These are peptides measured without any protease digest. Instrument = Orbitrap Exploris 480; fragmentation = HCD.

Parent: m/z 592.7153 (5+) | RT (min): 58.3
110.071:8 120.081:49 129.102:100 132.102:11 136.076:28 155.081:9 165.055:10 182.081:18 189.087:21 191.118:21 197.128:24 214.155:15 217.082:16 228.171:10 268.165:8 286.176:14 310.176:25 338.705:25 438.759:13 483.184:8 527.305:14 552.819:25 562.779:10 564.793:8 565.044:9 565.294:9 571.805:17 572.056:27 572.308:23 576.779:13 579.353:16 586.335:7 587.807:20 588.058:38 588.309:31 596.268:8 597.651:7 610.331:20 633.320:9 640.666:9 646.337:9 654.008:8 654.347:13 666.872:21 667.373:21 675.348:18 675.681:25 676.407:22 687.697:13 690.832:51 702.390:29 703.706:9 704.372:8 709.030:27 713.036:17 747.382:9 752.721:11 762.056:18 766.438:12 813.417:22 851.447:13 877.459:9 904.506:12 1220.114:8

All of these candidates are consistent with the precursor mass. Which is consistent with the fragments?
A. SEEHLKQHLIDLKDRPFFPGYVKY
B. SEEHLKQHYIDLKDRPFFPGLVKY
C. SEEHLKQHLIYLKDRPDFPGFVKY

Chosen: B (SEEHLKQHYIDLKDRPFFPGLVKY).

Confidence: very high, 99%
Fragment assignments:
- 182.08: y1
- 310.18: y2
- 579.35: y5
- 676.41: y6
- 338.71: y6++
- 527.31: y13+++
- 904.51: y15++
- 217.08: b2
- 483.18: b4
- 596.27: b5
- 576.78: b9++
- 633.32: b10++
- 690.83: b11++
- 713.04: b17+++
- 762.06: b18+++
- 813.42: b20+++
- 189.09: a2
- 268.17: int(PGL)
- 110.07: H immonium
- 120.08: F immonium
- 136.08: Y immonium